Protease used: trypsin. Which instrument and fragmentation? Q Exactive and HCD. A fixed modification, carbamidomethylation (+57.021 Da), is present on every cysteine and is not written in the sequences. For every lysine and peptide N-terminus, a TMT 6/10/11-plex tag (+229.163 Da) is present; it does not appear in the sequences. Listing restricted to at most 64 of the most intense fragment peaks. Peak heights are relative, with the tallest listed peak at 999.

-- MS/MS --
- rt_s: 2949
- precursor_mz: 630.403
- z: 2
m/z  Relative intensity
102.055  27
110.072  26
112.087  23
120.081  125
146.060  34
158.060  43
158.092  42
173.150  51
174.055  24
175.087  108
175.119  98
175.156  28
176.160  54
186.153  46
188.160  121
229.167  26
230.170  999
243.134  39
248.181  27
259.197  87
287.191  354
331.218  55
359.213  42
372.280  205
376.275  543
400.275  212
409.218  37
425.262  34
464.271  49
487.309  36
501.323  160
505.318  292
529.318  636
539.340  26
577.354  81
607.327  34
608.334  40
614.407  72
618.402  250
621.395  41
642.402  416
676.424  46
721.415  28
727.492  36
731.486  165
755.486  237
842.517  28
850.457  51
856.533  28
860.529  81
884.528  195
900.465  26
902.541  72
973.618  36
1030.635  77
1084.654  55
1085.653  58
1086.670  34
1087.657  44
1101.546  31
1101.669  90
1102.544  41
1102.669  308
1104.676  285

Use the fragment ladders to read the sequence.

Precursor (2+) at m/z 630.403: neutral mass 1258.791 Da.

y series, read from the C-terminus, beginning at water plus a proton (19.018):
y1 376.275: +357.257 = K(+229.16)
y2 505.318: +129.043 = E
y3 618.402: +113.084 = L/I
y4 731.486: +113.084 = L/I
y5 860.529: +129.043 = E
y6 973.618: +113.089 = L/I
The gap from the last y ion to the whole peptide (MH+) is 286.18, which corresponds to G with the terminal +229.16

b series read N-terminus first; origin at a proton (1.007):
b1 287.191: +286.184 = G with the terminal +229.16
b2 400.275: +113.084 = L/I
b3 529.318: +129.043 = E
b4 642.402: +113.084 = L/I
b5 755.486: +113.084 = L/I
b6 884.528: +129.042 = E
Whole peptide (MH+, less water) minus the last b ion: 357.26 = K(+229.16)

Match = GLELLEK, mass (calc.) = 1258.790 Da. The steps do not tell L from I, so the letters chosen there are not shown by the ladders.

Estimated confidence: 0.99
Peak assignments: 102.055 (Imm-E) | 230.170 (intact tag) | 243.134 (int. LE) | 259.197 (a1) | 287.191 (b1) | 372.280 (a2) | 376.275 (y1) | 400.275 (b2) | 487.309 (y6 2+) | 501.323 (a3) | 505.318 (y2) | 529.318 (b3) | 614.407 (a4) | 618.402 (y3) | 621.395 (prec-H2O 2+) | 642.402 (b4) | 727.492 (a5) | 731.486 (y4) | 755.486 (b5) | 842.517 (y5-H2O) | 856.533 (a6) | 860.529 (y5) | 884.528 (b6) | 973.618 (y6)